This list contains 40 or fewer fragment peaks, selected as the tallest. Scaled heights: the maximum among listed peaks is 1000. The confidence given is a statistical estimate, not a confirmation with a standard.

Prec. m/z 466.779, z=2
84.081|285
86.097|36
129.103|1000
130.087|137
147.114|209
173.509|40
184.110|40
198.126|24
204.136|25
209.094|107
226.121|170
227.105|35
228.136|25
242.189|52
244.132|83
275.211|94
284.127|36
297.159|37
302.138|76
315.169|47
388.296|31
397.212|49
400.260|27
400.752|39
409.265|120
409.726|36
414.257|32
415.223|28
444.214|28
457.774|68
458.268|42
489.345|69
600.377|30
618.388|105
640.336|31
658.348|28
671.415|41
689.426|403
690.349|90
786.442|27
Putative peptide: DKAETLKK
Estimated confidence: confident
Alternative assignments: none close
Modifications: none
Explained intensity: 88%
Cleavages seen: 7 of 7
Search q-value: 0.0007
From protein: Phosphoglycerate mutase 1 (GPM1, P00950)
Position in protein: 97-104
Neutral mass: 931.543 Da
Residues the ladder does not order: none
Fragment assignments:
84.081|285 (immonium K-17)
86.097|36 (immonium L/I)
129.103|1000 (y1-18)
130.087|137 (y1-17)
147.114|209 (y1)
173.509|40 (?)
184.110|40 (?)
198.126|24 (?)
204.136|25 (?)
209.094|107 (?)
226.121|170 (b2-18)
227.105|35 (b2-17)
228.136|25 (?)
242.189|52 (internal LK)
244.132|83 (b2)
275.211|94 (y2)
284.127|36 (internal AET-18)
297.159|37 (b3-18)
302.138|76 (internal AET)
315.169|47 (b3)
388.296|31 (y3)
397.212|49 (?)
400.260|27 (y7-18(2+))
400.752|39 (y7-17(2+))
409.265|120 (y7(2+))
409.726|36 (?)
414.257|32 (?)
415.223|28 (internal AETL)
444.214|28 (b4)
457.774|68 (p-18(2+))
458.268|42 (p-17(2+))
489.345|69 (y4)
600.377|30 (y5-18)
618.388|105 (y5)
640.336|31 (b6-18)
658.348|28 (b6)
671.415|41 (y6-18)
689.426|403 (y6)
690.349|90 (?)
786.442|27 (b7)

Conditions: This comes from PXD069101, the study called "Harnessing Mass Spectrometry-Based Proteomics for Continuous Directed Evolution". Sampled organism(s): Saccharomyces cerevisiae. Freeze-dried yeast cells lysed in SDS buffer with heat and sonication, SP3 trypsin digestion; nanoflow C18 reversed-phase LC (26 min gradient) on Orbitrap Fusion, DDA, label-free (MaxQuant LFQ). The sample: method: nano C18 LC, Orbitrap Fusion DDA, label-free. The peptides come from proteins digested with trypsin. Ions fragmented via HCD.